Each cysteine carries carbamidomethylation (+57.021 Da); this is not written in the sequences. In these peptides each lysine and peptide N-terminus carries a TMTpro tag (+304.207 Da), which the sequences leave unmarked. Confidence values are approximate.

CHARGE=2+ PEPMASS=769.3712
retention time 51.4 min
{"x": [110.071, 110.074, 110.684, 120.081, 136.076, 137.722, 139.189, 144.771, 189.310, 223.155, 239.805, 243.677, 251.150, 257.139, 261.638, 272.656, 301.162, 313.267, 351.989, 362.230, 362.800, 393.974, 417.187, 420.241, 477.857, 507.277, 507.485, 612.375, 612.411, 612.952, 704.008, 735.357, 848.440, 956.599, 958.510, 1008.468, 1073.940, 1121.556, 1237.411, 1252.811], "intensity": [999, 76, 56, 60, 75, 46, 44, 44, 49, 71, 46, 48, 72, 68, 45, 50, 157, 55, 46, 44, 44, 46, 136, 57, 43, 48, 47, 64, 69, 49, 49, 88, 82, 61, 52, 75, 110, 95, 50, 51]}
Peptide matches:
1. DSNNLCLHFN: near certain
Modifications: only the fixed ones | Monoisotopic mass: 1536.7316 Da | Backbone bonds with an ion: 6 of 9 | Protein's organism: Homo sapiens
Peak annotations:
- 110.071: imm H
- 120.081: imm F
- 223.155: internal LH-CO
- 251.150: internal LH
- 417.187: y3
- 420.241: b1
- 507.277: b2
- 735.357: b4
- 848.440: b5
- 1008.468: b6
- 1121.556: b7

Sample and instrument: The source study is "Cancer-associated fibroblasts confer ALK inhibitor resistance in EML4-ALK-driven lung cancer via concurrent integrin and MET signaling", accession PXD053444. Sample species: Homo sapiens. Experimental condition: run type: fraction series; extract: whole proteome (no phospho-enrichment); tmt channels: vehicle (DMSO) or ALK inhibitor (AL1), monoculture or coculture with fibroblasts, 4 replicates each; fraction: 11. The protein sample was treated with trypsin for digestion. Setup: Q Exactive, HCD.